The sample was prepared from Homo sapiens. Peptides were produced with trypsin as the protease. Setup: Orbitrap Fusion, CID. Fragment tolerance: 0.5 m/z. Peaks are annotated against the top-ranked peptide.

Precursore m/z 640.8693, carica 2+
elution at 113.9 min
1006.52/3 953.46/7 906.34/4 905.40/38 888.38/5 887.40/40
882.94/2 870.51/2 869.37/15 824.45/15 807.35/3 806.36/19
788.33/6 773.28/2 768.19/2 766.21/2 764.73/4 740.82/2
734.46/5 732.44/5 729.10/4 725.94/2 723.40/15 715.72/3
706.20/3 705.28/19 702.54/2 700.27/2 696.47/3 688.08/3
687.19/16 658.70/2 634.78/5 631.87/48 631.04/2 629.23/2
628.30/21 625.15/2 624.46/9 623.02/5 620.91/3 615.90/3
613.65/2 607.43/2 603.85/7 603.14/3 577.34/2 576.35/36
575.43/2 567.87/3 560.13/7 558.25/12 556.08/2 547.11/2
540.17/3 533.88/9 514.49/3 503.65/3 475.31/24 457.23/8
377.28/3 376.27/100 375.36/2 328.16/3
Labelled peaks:
328.16 → b3
376.27 → y1
377.28 → y1 13C
457.23 → b4
475.31 → y2
533.88 → y7++
540.17 → b5-H2O
558.25 → b5
576.35 → y3
577.34 → y3 13C
631.87 → parent-H2O++
687.19 → b6-H2O
688.08 → b6-H2O 13C
705.28 → b6
706.20 → b6 13C
723.40 → y4
788.33 → b7-H2O
806.36 → b7
824.45 → y5
887.40 → b8-H2O
888.38 → b8-H2O 13C
905.40 → b8
906.34 → b8 13C
953.46 → y6
Proposed peptide: DVLETFTVK(tmt) [near certain]
Formula: C56[13C]4H98N11[15N]O18
Calculated monoisotopic mass: 1279.7227 Da
Mass error: +1.1 ppm
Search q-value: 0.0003
Source protein: CD9 antigen (CD9, P21926)
Protein positions: 171-179
Protein's organism: Homo sapiens
Precursor neutral mass: 1279.724 Da